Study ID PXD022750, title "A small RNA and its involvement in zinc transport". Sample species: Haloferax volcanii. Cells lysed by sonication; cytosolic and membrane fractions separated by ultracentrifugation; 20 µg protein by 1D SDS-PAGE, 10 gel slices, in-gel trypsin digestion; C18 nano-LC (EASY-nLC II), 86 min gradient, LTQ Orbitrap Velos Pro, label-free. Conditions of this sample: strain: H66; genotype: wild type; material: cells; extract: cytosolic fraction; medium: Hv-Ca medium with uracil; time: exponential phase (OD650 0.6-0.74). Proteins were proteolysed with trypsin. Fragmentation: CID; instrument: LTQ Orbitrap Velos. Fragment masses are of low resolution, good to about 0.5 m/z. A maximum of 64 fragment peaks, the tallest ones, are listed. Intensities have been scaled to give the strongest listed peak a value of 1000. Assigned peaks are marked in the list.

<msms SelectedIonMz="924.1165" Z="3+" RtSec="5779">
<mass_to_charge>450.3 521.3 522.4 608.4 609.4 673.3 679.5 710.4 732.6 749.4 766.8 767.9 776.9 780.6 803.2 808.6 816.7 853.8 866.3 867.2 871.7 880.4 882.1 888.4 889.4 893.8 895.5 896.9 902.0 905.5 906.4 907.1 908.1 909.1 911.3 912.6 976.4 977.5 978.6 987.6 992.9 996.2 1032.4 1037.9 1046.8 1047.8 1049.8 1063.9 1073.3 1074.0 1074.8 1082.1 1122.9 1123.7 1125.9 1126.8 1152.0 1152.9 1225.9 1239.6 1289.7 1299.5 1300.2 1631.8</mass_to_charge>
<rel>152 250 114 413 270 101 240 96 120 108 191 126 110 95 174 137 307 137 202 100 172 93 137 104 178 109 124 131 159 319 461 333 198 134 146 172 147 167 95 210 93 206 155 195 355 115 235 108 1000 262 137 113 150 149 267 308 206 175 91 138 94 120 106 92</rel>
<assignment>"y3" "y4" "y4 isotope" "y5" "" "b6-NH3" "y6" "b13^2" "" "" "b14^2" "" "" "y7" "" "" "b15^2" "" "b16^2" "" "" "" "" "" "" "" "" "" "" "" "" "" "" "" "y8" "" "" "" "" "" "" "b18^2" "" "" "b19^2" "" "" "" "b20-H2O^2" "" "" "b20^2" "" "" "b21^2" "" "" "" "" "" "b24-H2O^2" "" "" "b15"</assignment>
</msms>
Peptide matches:
1. QEVADFLDSVDEALVVEMTASAQFR (strong)
Modifications: none; Precursor mass error: +3.9 ppm; Cleavages seen: 10 of 24; Organism: Haloferax volcanii